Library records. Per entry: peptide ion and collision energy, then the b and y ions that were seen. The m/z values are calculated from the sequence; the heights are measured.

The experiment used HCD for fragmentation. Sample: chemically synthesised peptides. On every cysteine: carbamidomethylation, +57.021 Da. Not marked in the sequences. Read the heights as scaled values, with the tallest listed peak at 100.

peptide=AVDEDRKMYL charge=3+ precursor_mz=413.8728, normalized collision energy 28
132.102 = 13 [y1], 171.113 = 11 [b2], 286.140 = 2 [b3], 295.165 = 18 [y2], 355.705 = 4 [y5^2+], 413.218 = 7 [y6^2+], 477.739 = 15 [y7^2+], 535.253 = 100 [y8^2+]
554.301 = 1 [y4], 584.787 = 32 [y9^2+], 710.402 = 4 [y5], 825.429 = 6 [y6], 954.471 = 4 [y7], 1069.498 = 4 [y8]

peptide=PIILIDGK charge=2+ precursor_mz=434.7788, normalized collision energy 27
147.113 = 4 [y1], 204.134 = 34 [y2], 211.144 = 51 [b2], 319.161 = 16 [y3], 324.228 = 17 [b3], 432.245 = 17 [y4], 437.312 = 9 [b4], 545.329 = 32 [y5]
550.396 = 2 [b5], 658.413 = 100 [y6], 665.423 = 6 [b6], 771.497 = 28 [y7]

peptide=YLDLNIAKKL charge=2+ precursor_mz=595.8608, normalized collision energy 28
132.102 = 3 [y1], 260.197 = 30 [y2], 277.155 = 43 [b2], 343.732 = 1 [y6^2+], 388.292 = 17 [y3], 392.182 = 51 [b3], 400.274 = 5 [y7^2+], 457.787 = 24 [y8^2+]
459.329 = 22 [y4], 505.266 = 4 [b4], 514.329 = 31 [y9^2+], 530.313 = 10 [b9^2+], 572.413 = 12 [y5], 619.309 = 10 [b5], 686.456 = 29 [y6], 732.393 = 7 [b6]
799.540 = 23 [y7], 803.430 = 3 [b7], 914.567 = 100 [y8], 931.525 = 3 [b8], 1027.651 = 15 [y9], 1059.620 = 2 [b9]

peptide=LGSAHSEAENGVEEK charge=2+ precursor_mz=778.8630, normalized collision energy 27
147.113 = 22 [y1], 258.145 = 22 [b3], 276.155 = 45 [y2], 329.182 = 7 [b4], 405.198 = 30 [y3], 466.241 = 66 [b5], 527.233 = 9 [b11^2+], 553.273 = 28 [b6]
561.288 = 13 [y5], 576.768 = 8 [b12^2+], 614.776 = 89 [y11^2+], 641.289 = 12 [b13^2+], 650.294 = 23 [y12^2+], 675.331 = 19 [y6], 682.315 = 18 [b7], 693.810 = 38 [y13^2+]
722.321 = 39 [y14^2+], 753.353 = 16 [b8], 804.373 = 14 [y7], 875.411 = 29 [y8], 882.395 = 22 [b9], 996.438 = 8 [b10], 1004.453 = 32 [y9], 1053.460 = 16 [b11]
1091.485 = 100 [y10], 1152.528 = 38 [b12], 1228.544 = 29 [y11], 1281.571 = 40 [b13], 1410.613 = 25 [b14]

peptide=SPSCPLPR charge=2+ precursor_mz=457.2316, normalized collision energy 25
175.119 = 6 [y1], 185.092 = 30 [b2], 241.658 = 3 [y4^2+], 272.124 = 7 [b3], 272.172 = 10 [y2], 321.673 = 5 [y5^2+], 365.189 = 3 [y6^2+], 385.256 = 3 [y3]
413.716 = 68 [y7^2+], 432.155 = 17 [b4], 482.309 = 100 [y4], 642.339 = 23 [y5], 729.371 = 56 [y6], 739.344 = 2 [b7], 826.424 = 3 [y7]

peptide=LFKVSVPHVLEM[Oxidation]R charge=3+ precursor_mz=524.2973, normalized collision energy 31
175.119 = 60 [y1], 261.160 = 38 [b2], 389.255 = 21 [b3], 400.708 = 11 [y6^2+], 449.234 = 100 [y7^2+], 454.771 = 28 [b8^2+], 488.323 = 11 [b4], 498.768 = 10 [y8^2+]
542.284 = 23 [y9^2+], 564.281 = 42 [y4], 591.819 = 75 [y10^2+], 655.866 = 76 [y11^2+], 663.349 = 42 [y5], 674.424 = 8 [b6], 729.400 = 23 [y12^2+], 800.408 = 16 [y6]
897.461 = 48 [y7], 1083.562 = 7 [y9]

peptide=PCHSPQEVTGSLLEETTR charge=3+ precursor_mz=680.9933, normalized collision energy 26
175.119 = 12 [y1], 258.091 = 3 [b2], 276.167 = 6 [y2], 354.150 = 19 [b6^2+], 374.695 = 8 [y6^2+], 377.214 = 10 [y3], 395.150 = 4 [b3], 418.671 = 100 [b7^2+]
431.237 = 7 [y7^2+], 468.206 = 54 [b8^2+], 482.182 = 16 [b4], 506.257 = 24 [y4], 518.729 = 28 [b9^2+], 547.240 = 15 [b10^2+], 553.788 = 12 [y10^2+], 590.756 = 21 [b11^2+]
635.299 = 72 [y5], 647.298 = 13 [b12^2+], 703.840 = 9 [b13^2+], 707.293 = 7 [b6], 748.384 = 95 [y6], 768.362 = 7 [b14^2+], 780.399 = 7 [y14^2+], 836.336 = 28 [b7]
861.468 = 20 [y7], 935.404 = 20 [b8], 948.500 = 21 [y8], 1005.521 = 56 [y9], 1036.452 = 6 [b9], 1106.569 = 52 [y10], 1180.505 = 4 [b11], 1205.637 = 7 [y11]
1293.589 = 4 [b12]

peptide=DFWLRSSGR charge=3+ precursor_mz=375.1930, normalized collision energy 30
175.119 = 9 [y1], 232.140 = 1 [y2], 263.103 = 2 [b2], 281.656 = 6 [y5^2+], 319.172 = 2 [y3], 338.198 = 42 [y6^2+], 406.204 = 11 [y4], 431.238 = 100 [y7^2+]
504.772 = 6 [y8^2+]

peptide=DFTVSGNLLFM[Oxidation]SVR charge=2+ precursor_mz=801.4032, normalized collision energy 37
175.119 = 38 [y1], 263.103 = 100 [b2], 274.187 = 13 [y2], 361.219 = 22 [y3], 364.150 = 57 [b3], 463.219 = 3 [b4], 508.255 = 14 [y4], 655.323 = 37 [y5]
721.315 = 3 [b7], 768.407 = 31 [y6], 834.399 = 4 [b8], 881.491 = 10 [y7], 995.534 = 8 [y8], 1052.556 = 20 [y9], 1139.588 = 55 [y10], 1238.656 = 9 [y11]
1339.704 = 4 [y12]

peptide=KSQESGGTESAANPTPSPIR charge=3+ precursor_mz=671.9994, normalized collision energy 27
175.119 = 5 [y1], 285.174 = 10 [y5^2+], 384.224 = 34 [y7^2+], 385.256 = 5 [y3], 441.246 = 9 [y8^2+], 452.704 = 3 [b9^2+], 472.288 = 3 [y4], 473.235 = 4 [b4]
496.220 = 10 [b10^2+], 531.739 = 11 [b11^2+], 560.267 = 3 [b5], 567.257 = 12 [b12^2+], 569.341 = 77 [y5], 617.289 = 2 [b6], 624.279 = 7 [b13^2+], 670.388 = 13 [y6]
674.310 = 2 [b7], 723.329 = 4 [b15^2+], 767.441 = 100 [y7], 775.358 = 8 [b8], 881.484 = 28 [y8], 904.401 = 11 [b9], 952.521 = 9 [y9], 991.433 = 10 [b10]
1062.470 = 15 [b11], 1133.507 = 21 [b12], 1247.550 = 15 [b13]

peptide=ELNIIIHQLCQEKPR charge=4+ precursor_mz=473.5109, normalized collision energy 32
175.119 = 12 [y1], 243.134 = 6 [b2], 272.172 = 23 [y2], 357.177 = 3 [b3], 399.205 = 96 [y9^3+], 400.267 = 12 [y3], 409.203 = 8 [y6^2+], 436.900 = 38 [y10^3+]
465.745 = 11 [y7^2+], 474.594 = 34 [y11^3+], 512.289 = 13 [y12^3+], 529.309 = 13 [y4], 529.774 = 29 [y8^2+], 550.303 = 5 [y13^3+], 598.304 = 100 [y9^2+], 654.846 = 47 [y10^2+]
657.368 = 13 [y5], 711.388 = 33 [y11^2+], 767.930 = 2 [y12^2+], 817.398 = 15 [y6], 930.483 = 20 [y7], 1058.541 = 16 [y8], 1195.600 = 3 [y9]